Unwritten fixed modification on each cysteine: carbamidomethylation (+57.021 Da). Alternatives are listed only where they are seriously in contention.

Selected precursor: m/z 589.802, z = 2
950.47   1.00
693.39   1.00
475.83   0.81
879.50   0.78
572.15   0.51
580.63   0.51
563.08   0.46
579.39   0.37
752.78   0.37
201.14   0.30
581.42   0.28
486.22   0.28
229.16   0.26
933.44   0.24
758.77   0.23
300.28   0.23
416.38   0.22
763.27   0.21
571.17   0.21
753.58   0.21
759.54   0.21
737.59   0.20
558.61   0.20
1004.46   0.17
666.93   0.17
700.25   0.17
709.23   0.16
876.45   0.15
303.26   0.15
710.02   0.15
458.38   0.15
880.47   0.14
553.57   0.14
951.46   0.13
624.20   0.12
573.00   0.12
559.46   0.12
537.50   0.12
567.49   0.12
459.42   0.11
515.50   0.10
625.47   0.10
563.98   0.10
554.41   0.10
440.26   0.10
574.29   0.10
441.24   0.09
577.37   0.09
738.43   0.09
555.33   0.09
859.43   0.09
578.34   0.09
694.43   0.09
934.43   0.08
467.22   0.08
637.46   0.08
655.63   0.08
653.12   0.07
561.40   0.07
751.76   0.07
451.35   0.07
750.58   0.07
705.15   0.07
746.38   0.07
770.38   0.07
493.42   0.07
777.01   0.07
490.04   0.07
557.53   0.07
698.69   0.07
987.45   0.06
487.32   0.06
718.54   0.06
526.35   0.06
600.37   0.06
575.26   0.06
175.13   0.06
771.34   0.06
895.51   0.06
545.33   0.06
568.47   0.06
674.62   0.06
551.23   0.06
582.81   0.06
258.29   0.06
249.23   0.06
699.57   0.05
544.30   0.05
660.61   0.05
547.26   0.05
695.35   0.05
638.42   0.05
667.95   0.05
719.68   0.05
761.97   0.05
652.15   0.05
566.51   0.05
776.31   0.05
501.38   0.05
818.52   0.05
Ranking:
1. DIAWNYLQR | 99%
Formula: C54H79N15O15
Monoisotopic mass: 1177.5880 Da
Matched intensity: 49%
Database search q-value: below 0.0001
Marked peaks: {"y1": 175.13, "a2": 201.14, "b2": 229.16, "b3": 300.28, "y2": 303.26, "y3": 416.38, "y6++": 440.26, "y7++": 475.83, "b4": 486.22, "b4 13C": 487.32, "y4": 579.39, "precursor-H2O++": 580.63, "b5": 600.37, "y5": 693.39, "y5 13C": 694.43, "b6-NH3": 746.38, "b6": 763.27, "b7-NH3": 859.43, "b7": 876.45, "y6": 879.50, "y6 13C": 880.47, "y7-NH3": 933.44, "y7-NH3 13C": 934.43, "y7": 950.47, "y7 13C": 951.46, "b8-NH3": 987.45, "b8": 1004.46}

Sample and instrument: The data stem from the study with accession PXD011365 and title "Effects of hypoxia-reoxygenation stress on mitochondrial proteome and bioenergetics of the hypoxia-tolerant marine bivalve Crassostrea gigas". Sample species: Magallana gigas. Digestion protease: trypsin. Expect fragment mass errors of up to 0.5 m/z.